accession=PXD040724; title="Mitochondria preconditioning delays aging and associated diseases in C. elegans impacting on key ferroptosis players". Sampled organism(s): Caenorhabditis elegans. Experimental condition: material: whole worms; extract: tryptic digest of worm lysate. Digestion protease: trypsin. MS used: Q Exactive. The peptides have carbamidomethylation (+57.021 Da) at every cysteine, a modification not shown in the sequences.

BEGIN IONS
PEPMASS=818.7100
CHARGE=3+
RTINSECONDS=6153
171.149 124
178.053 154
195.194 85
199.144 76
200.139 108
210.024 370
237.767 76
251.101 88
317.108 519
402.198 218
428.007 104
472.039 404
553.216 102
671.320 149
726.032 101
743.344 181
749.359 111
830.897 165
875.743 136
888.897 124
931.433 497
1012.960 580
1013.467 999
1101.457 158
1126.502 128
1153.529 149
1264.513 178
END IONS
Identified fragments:
1013.467  y17 2+ 13C
1012.960  y17 2+
317.108  b3
931.433  y16 2+
830.897  y14 2+
671.320  y11 2+
749.359  y7
Call: SDNIYSNYGVCLYRPDSAMTK, 90%
Modified residues: only the fixed ones
Calculated mass: 2453.0991 Da
Precursor error: +3.7 ppm
Share of listed intensity explained: 50%
Bonds covered: 6 of 20
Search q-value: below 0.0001
Order not fixed by the main ion series: S1-N3, S6-N7, Y8-V10, C11-R14, P15-K21